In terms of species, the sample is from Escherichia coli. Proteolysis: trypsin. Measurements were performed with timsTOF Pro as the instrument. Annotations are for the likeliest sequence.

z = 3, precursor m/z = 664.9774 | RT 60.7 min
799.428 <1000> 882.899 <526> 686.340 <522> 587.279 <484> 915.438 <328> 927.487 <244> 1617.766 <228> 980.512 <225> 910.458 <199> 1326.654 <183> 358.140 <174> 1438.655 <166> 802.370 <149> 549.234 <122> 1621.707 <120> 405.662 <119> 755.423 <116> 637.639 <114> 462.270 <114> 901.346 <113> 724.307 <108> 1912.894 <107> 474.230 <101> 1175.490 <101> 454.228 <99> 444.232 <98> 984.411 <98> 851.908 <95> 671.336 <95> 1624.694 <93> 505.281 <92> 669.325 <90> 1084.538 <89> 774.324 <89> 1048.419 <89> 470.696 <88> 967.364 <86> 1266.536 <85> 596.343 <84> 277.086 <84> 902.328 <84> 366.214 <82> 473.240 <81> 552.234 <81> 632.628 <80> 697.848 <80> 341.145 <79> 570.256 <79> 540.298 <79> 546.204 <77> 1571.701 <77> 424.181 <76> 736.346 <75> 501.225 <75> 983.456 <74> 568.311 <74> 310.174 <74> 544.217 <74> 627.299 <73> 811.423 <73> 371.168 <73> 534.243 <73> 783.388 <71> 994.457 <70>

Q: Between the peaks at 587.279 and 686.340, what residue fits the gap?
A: The match is valine (V): gap 99.061, residue mass 99.068.

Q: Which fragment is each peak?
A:
310.174  y2 +YK
473.240  y3 +Y
587.279  y4 +N
686.340  y5 +V
799.428  y6 +L
927.487  y7 +Q
1617.766  y12
882.899  y13^2 +M[+15.9949]
570.256  y4-17
669.325  y5-17
910.458  y7-17
736.346  y11-17^2
358.140  b3-18
901.346  b7-18
902.328  b7-17
1048.419  b8-18

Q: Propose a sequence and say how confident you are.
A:
#1 EVM[+15.9949]EYHNFQLVNYYK [firm]

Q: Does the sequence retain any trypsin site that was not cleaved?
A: Missed cleavages: none.

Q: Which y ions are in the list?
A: y2, y3, y4, y5, y6, y7, y12 and y13.

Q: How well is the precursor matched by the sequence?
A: The calculated m/z equals 664.9769; accordingly, the error equals +0.8 ppm.